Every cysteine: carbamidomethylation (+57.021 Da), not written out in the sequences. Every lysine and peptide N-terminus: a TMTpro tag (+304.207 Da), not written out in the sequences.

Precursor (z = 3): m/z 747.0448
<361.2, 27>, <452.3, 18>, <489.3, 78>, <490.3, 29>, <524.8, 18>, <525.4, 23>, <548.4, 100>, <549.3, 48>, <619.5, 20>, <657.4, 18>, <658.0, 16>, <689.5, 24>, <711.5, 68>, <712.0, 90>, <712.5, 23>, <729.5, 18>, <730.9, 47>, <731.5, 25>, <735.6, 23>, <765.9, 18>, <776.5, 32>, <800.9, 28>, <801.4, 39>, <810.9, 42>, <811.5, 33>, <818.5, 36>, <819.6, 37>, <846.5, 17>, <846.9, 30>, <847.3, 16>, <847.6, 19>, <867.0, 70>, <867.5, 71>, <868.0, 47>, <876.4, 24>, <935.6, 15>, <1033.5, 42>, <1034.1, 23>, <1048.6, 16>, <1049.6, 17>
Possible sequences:
- FSNNPALCNVESIQWR - fairly confident
Calculated mass: 2238.1176 Da
Precursor error: -2.3 ppm
Matched intensity: 38%
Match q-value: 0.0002
Taxon: Homo sapiens
Ions assigned:
361.2: y2 +WR
489.3: y3 +Q
689.5: y5 +SI
818.5: y6 +E
452.3: b1 +F
935.6: b6
1048.6: b7 +L
711.5: b10 2+ +CNV
819.6: b12 2+ +ES
876.4: b13 2+ +I
1033.5: b15 2+ +QW
846.5: b5-H2O
847.6: b5-NH3
867.0: b13-H2O 2+
490.3: y3 iso1

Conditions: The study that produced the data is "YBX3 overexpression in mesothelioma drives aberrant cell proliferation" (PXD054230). The sample was sourced from Homo sapiens. Experimental condition: material: cultured cells; extract: OOPS interface (RNA-bound proteins); mixed conditions: mesothelioma patient-derived cell lines 7T, 8T, 13T and healthy primary control cells. The digesting enzyme was trypsin. Acquisition details: instrument Orbitrap Fusion Lumos, fragmentation CID. MS2 resolution: low (0.5 m/z tolerance).